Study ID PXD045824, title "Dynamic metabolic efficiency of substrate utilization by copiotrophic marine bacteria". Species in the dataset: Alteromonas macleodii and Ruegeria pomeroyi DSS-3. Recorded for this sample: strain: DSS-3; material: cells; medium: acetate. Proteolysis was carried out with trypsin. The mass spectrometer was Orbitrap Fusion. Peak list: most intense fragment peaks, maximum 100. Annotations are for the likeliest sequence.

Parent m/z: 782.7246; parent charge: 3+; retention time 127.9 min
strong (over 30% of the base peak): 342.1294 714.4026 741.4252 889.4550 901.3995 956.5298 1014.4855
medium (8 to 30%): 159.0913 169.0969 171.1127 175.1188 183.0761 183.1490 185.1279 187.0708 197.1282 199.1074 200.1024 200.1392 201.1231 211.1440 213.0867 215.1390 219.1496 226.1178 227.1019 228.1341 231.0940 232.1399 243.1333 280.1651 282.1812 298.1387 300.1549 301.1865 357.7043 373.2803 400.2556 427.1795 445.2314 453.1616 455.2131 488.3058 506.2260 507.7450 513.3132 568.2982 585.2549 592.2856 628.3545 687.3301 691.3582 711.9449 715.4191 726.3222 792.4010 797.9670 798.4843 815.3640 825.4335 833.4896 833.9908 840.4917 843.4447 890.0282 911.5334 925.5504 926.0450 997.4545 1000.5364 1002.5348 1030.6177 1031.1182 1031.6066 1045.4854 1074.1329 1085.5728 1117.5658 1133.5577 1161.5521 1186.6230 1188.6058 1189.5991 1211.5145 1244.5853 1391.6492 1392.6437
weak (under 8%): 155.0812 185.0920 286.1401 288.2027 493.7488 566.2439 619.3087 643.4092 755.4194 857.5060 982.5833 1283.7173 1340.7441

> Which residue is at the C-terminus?
Arginine, R.

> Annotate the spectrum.
ion	m/z
y1 +R	175.1188
y2 +L	288.2027
y5 +C(+57.02)GS	592.2856
y6 +V	691.3582
y7 +T	792.4010
y8 +P	889.4550
y8^2	445.2314
y9 +I	1002.5348
y10 +D	1117.5658
y11 +A	1188.6058
b2 +NL	228.1341
b4 +YD	506.2260
b5 +L	619.3087
b9	1045.4854
a2	200.1392
y11 isotope	1189.5991

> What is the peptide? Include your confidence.
NLYDLPAEELADIPTVC(+57.02)GSLR
Estimated confidence: confident, 99%
Alternatives: none
Likely interfering peptide: WVDPEPDGSLDPQAVLDAIGPR, charge 3, m/z 783.06; its peaks: y5 513.3132, y7 741.4252, y8 840.4917, y9 911.5334, b11 1211.5145